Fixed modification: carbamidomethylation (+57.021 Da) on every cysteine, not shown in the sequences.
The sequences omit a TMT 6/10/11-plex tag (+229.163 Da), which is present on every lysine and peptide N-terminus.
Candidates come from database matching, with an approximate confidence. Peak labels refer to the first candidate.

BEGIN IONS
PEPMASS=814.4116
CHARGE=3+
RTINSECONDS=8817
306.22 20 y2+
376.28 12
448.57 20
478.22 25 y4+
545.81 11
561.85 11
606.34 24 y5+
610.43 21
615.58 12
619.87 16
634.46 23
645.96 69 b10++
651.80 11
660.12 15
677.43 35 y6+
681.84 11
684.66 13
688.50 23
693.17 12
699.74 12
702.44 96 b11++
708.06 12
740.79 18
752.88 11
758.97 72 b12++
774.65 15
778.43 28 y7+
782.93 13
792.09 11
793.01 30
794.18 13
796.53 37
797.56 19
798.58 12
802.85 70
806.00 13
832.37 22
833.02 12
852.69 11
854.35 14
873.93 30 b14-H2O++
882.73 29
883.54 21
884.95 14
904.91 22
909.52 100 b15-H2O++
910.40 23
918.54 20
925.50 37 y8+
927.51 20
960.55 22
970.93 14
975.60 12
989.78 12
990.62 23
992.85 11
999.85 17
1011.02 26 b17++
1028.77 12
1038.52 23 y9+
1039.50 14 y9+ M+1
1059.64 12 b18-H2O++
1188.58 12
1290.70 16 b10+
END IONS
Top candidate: VPYTDDGLEAIIFTAQGDMR (90%)
Theoretical neutral mass: 2440.2147 Da
Error: -0.7 ppm
Residues the ladder does not order: V1-A10, M19-R20

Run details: Species: Homo sapiens. Digestion: trypsin. Measured on Orbitrap Fusion Lumos (CID). Low-resolution MS/MS; allow 0.5 m/z on fragment masses.